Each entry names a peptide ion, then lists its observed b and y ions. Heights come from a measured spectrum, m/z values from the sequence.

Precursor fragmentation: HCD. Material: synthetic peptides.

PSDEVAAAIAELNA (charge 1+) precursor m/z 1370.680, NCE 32
185.092;0.06 = b2
300.119;0.45 = b3
429.162;1.00 = b4
528.230;0.82 = b5
599.267;0.67 = b6
670.304;0.70 = b7
741.341;1.00 = b8
854.425;0.26 = b9
925.463;0.13 = b10

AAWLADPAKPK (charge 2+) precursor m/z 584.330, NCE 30
143.081;0.08 = b2
147.113;0.13 = y1
244.166;0.39 = y2
329.161;0.84 = b3
372.261;0.06 = y3
420.253;0.05 = y8^2
442.245;0.24 = b4
513.282;0.56 = b5
540.350;0.93 = y5
548.811;0.10 = y10^2
628.309;0.07 = b6
655.377;0.34 = y6
726.414;1.00 = y7
796.399;0.03 = b8
839.499;0.60 = y8
924.494;0.04 = b9
1025.578;0.10 = y9

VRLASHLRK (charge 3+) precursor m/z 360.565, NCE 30
147.113;0.05 = y1
256.177;0.22 = b2
264.169;0.03 = b5^2
277.182;0.38 = y4^2
303.214;0.22 = y2
320.698;0.14 = y5^2
332.698;0.15 = b6^2
356.217;0.04 = y6^2
369.261;0.19 = b3
412.759;0.07 = y7^2
416.298;1.00 = y3
440.298;0.37 = b4
467.291;0.03 = b8^2
527.330;0.59 = b5
553.357;0.25 = y4
640.389;0.14 = y5
664.389;0.10 = b6
711.426;0.04 = y6
777.473;0.03 = b7

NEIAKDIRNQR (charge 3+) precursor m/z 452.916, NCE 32
175.119;0.01 = y1
244.093;0.15 = b2
287.164;0.04 = y4^2
343.706;0.12 = y5^2
357.177;0.02 = b3
401.220;0.08 = y6^2
465.267;0.11 = y7^2
500.786;1.00 = y8^2
556.309;0.05 = b5
557.328;0.77 = y9^2
591.815;0.01 = b10^2
621.849;0.22 = y10^2
671.336;0.01 = b6
784.420;0.04 = b7

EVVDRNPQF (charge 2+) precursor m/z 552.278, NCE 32
166.086;0.20 = y1
229.118;0.39 = b2
294.145;0.03 = y2
300.161;0.11 = b5^2
391.198;0.19 = y3
405.709;0.03 = b7^2
438.222;0.02 = y7^2
599.315;0.16 = b5
661.342;0.14 = y5
713.358;0.32 = b6
776.369;0.51 = y6
810.410;0.04 = b7
875.437;1.00 = y7
938.469;0.10 = b8
974.505;0.03 = y8

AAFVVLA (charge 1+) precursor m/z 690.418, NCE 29
203.139;0.03 = y2
290.150;0.38 = b3
302.207;0.04 = y3
389.218;1.00 = b4
401.276;0.03 = y4
488.287;0.85 = b5
548.344;0.01 = y5
601.371;0.31 = b6

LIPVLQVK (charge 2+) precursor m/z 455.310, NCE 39
147.113;0.23 = y1
227.175;0.14 = b2
246.181;0.52 = y2
342.226;0.48 = y6^2
374.240;0.25 = y3
487.324;1.00 = y4
586.392;0.61 = y5
683.445;0.49 = y6

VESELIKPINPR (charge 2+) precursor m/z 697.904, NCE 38
175.119;0.26 = y1
229.118;0.34 = b2
272.172;0.17 = y2
316.150;0.11 = b3
362.727;0.04 = y6^2
386.215;0.05 = y3
445.193;0.09 = b4
558.277;0.06 = b5
596.352;1.00 = y5
648.370;0.03 = y11^2
724.446;0.60 = y6
837.531;0.44 = y7
950.615;0.18 = y8
1079.657;0.04 = y9
1166.689;0.16 = y10
1295.732;0.03 = y11

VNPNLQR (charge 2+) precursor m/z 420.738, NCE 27
175.119;0.04 = y1
214.119;0.23 = b2
303.178;0.03 = y2
314.182;0.58 = y5^2
371.204;0.04 = y6^2
416.262;0.05 = y3
530.305;0.08 = y4
627.357;1.00 = y5
741.400;0.05 = y6

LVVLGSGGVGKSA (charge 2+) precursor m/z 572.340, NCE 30
177.087;0.07 = y2
213.160;1.00 = b2
305.182;0.05 = y3
312.228;0.51 = b3
362.203;0.14 = y4
416.730;0.02 = y10^2
425.312;0.05 = b4
461.272;0.05 = y5
466.264;0.08 = y11^2
482.334;0.02 = b5
518.293;0.04 = y6
575.315;0.10 = y7
662.347;0.12 = y8
683.409;0.02 = b8
719.368;0.73 = y9
832.452;0.49 = y10
931.521;0.54 = y11
1030.589;0.05 = y12

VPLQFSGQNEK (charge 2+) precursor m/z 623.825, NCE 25
147.113;0.03 = y1
197.128;0.11 = b2
310.213;0.05 = b3
390.198;0.02 = y3
438.271;0.08 = b4
469.222;0.02 = y8^2
525.764;0.04 = y9^2
574.291;1.00 = y10^2
575.278;0.05 = y5
585.340;0.04 = b5
662.310;0.15 = y6
809.379;0.26 = y7
857.452;0.02 = b8
937.437;0.19 = y8
971.495;0.01 = b9
1050.521;0.19 = y9
1100.537;0.03 = b10
1147.574;0.05 = y10

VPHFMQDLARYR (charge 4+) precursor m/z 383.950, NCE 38
175.119;0.36 = y1
189.112;0.03 = y4^3
197.128;0.02 = b2
283.164;0.05 = y4^2
334.187;0.06 = b3
338.182;0.18 = y2
339.706;0.99 = y5^2
397.219;0.10 = y6^2
446.224;0.16 = y10^3
461.249;0.17 = y7^2
481.256;0.02 = b4
494.283;0.02 = y3
526.769;0.54 = y8^2
565.320;0.04 = y4
600.303;1.00 = y9^2
668.833;0.13 = y10^2
678.405;0.09 = y5
793.432;0.06 = y6
921.490;0.05 = y7
1052.531;0.03 = y8
1199.599;0.02 = y9